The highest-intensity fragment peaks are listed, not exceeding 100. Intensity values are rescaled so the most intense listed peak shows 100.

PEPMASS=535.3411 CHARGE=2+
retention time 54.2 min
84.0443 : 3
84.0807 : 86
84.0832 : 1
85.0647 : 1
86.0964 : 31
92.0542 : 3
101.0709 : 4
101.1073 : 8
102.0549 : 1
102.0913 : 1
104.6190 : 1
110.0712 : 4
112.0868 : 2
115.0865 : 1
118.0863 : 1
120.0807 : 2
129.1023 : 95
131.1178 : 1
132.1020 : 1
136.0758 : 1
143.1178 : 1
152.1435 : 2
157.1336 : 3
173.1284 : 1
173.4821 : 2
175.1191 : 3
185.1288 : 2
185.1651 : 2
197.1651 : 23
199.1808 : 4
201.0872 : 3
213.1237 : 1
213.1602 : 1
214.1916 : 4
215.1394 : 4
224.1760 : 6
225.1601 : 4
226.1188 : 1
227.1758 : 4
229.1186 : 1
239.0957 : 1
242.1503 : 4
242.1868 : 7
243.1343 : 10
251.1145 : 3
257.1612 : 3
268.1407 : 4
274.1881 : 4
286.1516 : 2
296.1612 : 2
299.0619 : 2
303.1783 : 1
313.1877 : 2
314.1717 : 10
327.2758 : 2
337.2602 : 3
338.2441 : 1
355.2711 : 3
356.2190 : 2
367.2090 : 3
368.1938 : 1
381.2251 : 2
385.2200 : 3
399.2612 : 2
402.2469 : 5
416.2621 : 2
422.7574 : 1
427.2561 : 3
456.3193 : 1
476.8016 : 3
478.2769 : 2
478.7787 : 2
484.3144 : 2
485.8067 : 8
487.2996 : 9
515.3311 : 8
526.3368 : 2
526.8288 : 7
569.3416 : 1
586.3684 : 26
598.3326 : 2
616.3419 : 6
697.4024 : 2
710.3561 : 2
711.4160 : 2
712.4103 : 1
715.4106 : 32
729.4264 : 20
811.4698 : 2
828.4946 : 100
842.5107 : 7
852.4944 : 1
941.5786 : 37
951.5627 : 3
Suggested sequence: KILEALQRV, very high
Calculated mass: 1068.6655 Da | Error: +2.0 ppm | Explained intensity: 65% | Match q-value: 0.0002 | From protein: ATPase family AAA domain-containing protein 2 (ATAD2, Q6PL18) | Protein positions: 715-723 | Observed mass: 1068.668 Da | Residues whose order the peaks leave open: none
Ions assigned: 118.0863: y1; 274.1881: y2; 402.2469: y3; 515.3311: y4; 586.3684: y5; 715.4106: y6; 828.4946: y7; 941.5786: y8; 242.1868: b2; 355.2711: b3; 484.3144: b4; 476.8016: b8^2; 257.1612: y2-17; 385.2200: y3-17; 569.3416: y5-17; 697.4024: y6-18; 811.4698: y7-17; 224.1760: b2-18; 225.1601: b2-17; 337.2602: b3-18; 338.2441: b3-17; 101.1073: a1; 214.1916: a2; 327.2758: a3; 456.3193: a4; 526.3368: precursor-18^2; 526.8288: precursor-17^2; 157.1336: internal-AL-28; 185.1288: internal-AL; 199.1808: internal-IL-28; 201.0872: internal-EA; 215.1394: internal-LE-28; 227.1758: internal-IL; 242.1503: internal-LQ; 243.1343: internal-LE; 296.1612: internal-LEA-18; 313.1877: internal-ALQ; 314.1717: internal-LEA; 356.2190: internal-ILE; 427.2561: internal-ILEA; 84.0443: immonium E-18; 84.0807: immonium K-17; 86.0964: immonium L/I; 101.0709: immonium Q; 102.0549: immonium E; 112.0868: immonium R-17

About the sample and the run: Sample: Homo sapiens. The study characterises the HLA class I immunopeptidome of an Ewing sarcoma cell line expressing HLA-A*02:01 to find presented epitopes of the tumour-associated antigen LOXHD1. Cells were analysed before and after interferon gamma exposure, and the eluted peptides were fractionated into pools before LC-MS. The sample: run type: fraction series; strain: SK-N-MC expressing HLA-A*02:01; material: cells; health: Ewing sarcoma; treatment: interferon gamma; dose: 100 IU/mL; time: 24 h; extract: HLA class I peptides (bb7.2 immunoprecipitation); fraction: 1. Digestion enzyme: none used. Spectra were recorded on Orbitrap Fusion using HCD fragmentation.